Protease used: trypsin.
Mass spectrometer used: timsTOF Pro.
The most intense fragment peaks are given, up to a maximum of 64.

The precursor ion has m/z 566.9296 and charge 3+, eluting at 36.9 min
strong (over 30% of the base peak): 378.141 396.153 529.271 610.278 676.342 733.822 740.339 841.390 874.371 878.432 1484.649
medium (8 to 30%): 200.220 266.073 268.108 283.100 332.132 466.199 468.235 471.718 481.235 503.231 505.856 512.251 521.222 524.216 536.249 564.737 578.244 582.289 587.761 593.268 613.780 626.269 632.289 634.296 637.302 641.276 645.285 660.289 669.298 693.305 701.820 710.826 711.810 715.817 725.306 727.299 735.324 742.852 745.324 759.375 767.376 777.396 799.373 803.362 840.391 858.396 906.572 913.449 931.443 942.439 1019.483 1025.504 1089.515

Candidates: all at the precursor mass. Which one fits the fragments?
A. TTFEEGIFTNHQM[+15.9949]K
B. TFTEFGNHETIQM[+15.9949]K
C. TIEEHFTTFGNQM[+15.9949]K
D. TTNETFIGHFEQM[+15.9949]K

C
Matched b and y ions by option: 1 for A, 1 for B, 12 for C and 1 for D.

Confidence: very strong, 99%
Assignments:
internal EEH-H2O	378.141
internal EEH	396.153
y8++	471.718
y5-CH4SO	529.271
y4	536.249
a5	582.289
y5	593.268
b5	610.278
y10++	613.780
y11-H2O++	669.298
y6-CH4SO	676.342
y12-H2O++	733.822
y6	740.339
y13++	799.373
b7-H2O	840.391
y7	841.390
b7	858.396
y8-CH4SO	878.432
y8	942.439
y9-CH4SO	1025.504
y9	1089.515
y12	1484.649